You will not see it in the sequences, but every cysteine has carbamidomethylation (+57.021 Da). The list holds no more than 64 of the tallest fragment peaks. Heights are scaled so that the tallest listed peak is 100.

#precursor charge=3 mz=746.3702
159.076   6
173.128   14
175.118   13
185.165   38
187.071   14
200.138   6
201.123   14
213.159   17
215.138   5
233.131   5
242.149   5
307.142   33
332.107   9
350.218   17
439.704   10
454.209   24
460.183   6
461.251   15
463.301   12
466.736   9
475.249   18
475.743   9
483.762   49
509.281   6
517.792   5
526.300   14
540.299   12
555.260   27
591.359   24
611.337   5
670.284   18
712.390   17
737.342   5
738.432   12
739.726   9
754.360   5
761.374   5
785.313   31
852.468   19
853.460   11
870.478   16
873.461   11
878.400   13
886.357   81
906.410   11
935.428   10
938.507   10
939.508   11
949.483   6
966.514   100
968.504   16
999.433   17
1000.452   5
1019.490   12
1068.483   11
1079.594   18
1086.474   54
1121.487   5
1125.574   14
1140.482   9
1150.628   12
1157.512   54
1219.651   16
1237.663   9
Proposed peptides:
1. VIHLQFNNIASITDDTFCK as its M+1 isotope (90%)
Theoretical neutral mass: 2235.0994 Da; Matched intensity: 74%; From protein: Mimecan (OGN, P20774); Measured neutral mass: 2236.089 Da (M+1 peak)
Annotated peaks:
159.076 int. AS
173.128 int. SI-CO
185.165 a2
201.123 int. SI
213.159 b2
215.138 int. IT
242.149 int. LQ
307.142 y2
332.107 int. TDD
350.218 b3
454.209 y3
463.301 b4
475.249 b8-NH3++
483.762 b8++
540.299 b9++
555.260 y4
591.359 b5
670.284 y5
738.432 b6
785.313 y6
852.468 b7
878.400 y15-H2O++
886.357 y7
935.428 y16-NH3++
949.483 b8-NH3
966.514 b8
999.433 y8
1079.594 b9
1086.474 y9
1140.482 y10-NH3
1150.628 b10
1157.512 y10
1219.651 b11-H2O
1237.663 b11

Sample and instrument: Organism: Homo sapiens. Sample conditions: material: colon mucosal biopsy (sigmoid colon); clinical group: healthy; treatment: RNAlater; time: 0 min before stabilization; method: label-free nanoLC-MS/MS, Q Exactive Plus, positive HCD. Cleaved with trypsin. These are HCD spectra.